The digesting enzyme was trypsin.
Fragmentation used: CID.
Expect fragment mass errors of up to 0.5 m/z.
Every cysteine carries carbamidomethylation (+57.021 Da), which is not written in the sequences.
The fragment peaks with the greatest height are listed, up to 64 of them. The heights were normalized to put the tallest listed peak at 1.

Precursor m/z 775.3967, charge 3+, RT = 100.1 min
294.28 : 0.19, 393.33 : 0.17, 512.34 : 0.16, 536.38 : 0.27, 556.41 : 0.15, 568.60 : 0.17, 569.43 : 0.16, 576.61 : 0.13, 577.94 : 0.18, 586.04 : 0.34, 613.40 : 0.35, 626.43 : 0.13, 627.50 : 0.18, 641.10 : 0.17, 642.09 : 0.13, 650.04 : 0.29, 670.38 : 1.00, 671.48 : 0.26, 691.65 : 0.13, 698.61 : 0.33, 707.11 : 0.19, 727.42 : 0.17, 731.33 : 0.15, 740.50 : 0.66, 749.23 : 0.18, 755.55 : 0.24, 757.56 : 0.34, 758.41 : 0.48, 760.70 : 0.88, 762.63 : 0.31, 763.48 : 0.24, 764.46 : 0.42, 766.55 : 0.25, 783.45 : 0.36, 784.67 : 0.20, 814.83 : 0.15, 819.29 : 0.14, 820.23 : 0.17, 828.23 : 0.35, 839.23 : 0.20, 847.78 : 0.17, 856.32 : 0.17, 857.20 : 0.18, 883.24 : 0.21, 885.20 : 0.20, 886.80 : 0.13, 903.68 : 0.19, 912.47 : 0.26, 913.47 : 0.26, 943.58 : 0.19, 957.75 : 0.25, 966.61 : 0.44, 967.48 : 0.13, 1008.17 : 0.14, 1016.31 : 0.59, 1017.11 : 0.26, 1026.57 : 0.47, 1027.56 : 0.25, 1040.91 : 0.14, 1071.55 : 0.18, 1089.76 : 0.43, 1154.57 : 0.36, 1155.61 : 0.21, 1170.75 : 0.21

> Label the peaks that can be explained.
y2 at 294.28, y3 at 393.33, y4 at 556.41, y5 at 613.40, y6 at 670.38, y7 at 783.45, y8 at 912.47, y9 at 1026.57, y10 at 1154.57, y10(2+) at 577.94, y11(2+) at 627.50, y12(2+) at 691.65, b6 at 626.43, b7 at 727.42, b9 at 943.58, b10 at 1071.55, b10(2+) at 536.38, b11 at 1170.75, b11(2+) at 586.04, b12(2+) at 650.04, b13(2+) at 707.11, b15(2+) at 828.23, b17(2+) at 885.20, b18(2+) at 966.61, b19(2+) at 1016.31, b20(2+) at 1089.76, b14-H2O(2+) at 762.63, y6 isotope at 671.48, y9 isotope at 1027.56, y10 isotope at 1155.61

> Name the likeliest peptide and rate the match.
SAEKPLTSEQVQNELGGYVFK
Confidence: high